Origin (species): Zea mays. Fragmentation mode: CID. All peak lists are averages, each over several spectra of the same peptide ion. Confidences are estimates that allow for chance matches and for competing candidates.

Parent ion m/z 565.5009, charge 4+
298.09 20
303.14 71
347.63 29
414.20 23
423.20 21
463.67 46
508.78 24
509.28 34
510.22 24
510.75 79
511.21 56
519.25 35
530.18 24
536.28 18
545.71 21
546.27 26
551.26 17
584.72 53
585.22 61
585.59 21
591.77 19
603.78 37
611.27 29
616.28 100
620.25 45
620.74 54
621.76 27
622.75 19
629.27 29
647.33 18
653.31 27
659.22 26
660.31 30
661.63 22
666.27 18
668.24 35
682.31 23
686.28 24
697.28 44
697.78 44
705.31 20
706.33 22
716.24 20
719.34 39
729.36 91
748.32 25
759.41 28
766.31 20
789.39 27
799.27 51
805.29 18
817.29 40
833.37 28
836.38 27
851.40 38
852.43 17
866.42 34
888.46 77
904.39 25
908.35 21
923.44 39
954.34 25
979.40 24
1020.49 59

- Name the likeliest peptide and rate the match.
  MEC[Carbamidomethyl]HTGTHVDAPGHINQAHF
P(correct): 99%
Alternative assignments: nothing close

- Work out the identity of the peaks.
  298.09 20 internal C[Carbamidomethyl]H
303.14 71 y2
347.63 29 ?
414.20 23 ?
423.20 21 internal HVDA
463.67 46 ?
508.78 24 ?
509.28 34 ?
510.22 24 ?
510.75 79 y9++
511.21 56 ?
519.25 35 ?
530.18 24 ?
536.28 18 ?
545.71 21 ?
546.27 26 y10++
551.26 17 ?
584.72 53 b10++
585.22 61 b10++ 13C
585.59 21 ?
591.77 19 ?
603.78 37 y11++
611.27 29 ?
616.28 100 y5
620.25 45 b11++
620.74 54 b11++ 13C
621.76 27 ?
622.75 19 ?
629.27 29 b17+++
647.33 18 internal PGHINQ
653.31 27 y12++
659.22 26 b5
660.31 30 ?
661.63 22 ?
666.27 18 ?
668.24 35 ?
682.31 23 ?
686.28 24 ?
697.28 44 b13++
697.78 44 b13++ 13C
705.31 20 ?
706.33 22 ?
716.24 20 b6
719.34 39 ?
729.36 91 y6
748.32 25 ?
759.41 28 ?
766.31 20 ?
789.39 27 ?
799.27 51 b7-H2O
805.29 18 ?
817.29 40 b7
833.37 28 ?
836.38 27 ?
851.40 38 y16++
852.43 17 ?
866.42 34 y7
888.46 77 ?
904.39 25 ?
908.35 21 ?
923.44 39 y8
954.34 25 b8
979.40 24 ?
1020.49 59 y9